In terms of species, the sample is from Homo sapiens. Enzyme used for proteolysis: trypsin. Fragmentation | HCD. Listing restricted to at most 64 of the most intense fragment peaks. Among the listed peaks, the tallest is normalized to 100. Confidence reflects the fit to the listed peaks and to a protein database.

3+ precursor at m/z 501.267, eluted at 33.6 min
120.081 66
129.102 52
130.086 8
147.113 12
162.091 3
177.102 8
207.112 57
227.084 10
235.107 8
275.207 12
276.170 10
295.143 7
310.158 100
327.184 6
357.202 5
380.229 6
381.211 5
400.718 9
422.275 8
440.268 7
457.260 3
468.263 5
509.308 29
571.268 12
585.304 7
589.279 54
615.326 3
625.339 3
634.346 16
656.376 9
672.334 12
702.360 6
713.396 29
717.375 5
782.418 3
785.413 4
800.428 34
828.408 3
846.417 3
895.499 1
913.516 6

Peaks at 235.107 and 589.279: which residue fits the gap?
With a residue mass of 354.173, lysine (K) with biotinylation matches the gap of 354.172.

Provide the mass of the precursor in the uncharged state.
That works out to 1500.779 Da: (m/z − 1.00728) × 3.

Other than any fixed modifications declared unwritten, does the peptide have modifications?
Yes, report biotinylation on K3.

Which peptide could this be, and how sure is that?
  SFK(+226.08)LSGFSFKK (0.90)

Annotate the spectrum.
- 120.081: imm F
- 207.112: a2
- 589.279: b3
- 129.102: y1-H2O
- 800.428: y7
- 713.396: y6
- 509.308: y4
- 634.346: y9++
- 147.113: y1
- 275.207: y2
- 571.268: b3-H2O
- 276.170: int FK
- 400.718: y7++
- 656.376: y5
- 235.107: b2
- 130.086: y1-NH3
- 422.275: y3
- 440.268: int K(+226.08)L-CO
- 295.143: b3++
- 913.516: y8
- 702.360: b4
- 357.202: y6++
- 468.263: int K(+226.08)L
- 828.408: b6-H2O
- 615.326: int FK(+226.08)L
- 846.417: b6
- 457.260: y8++
- 625.339: y9-H2O++
- 782.418: y7-H2O
- 895.499: y8-H2O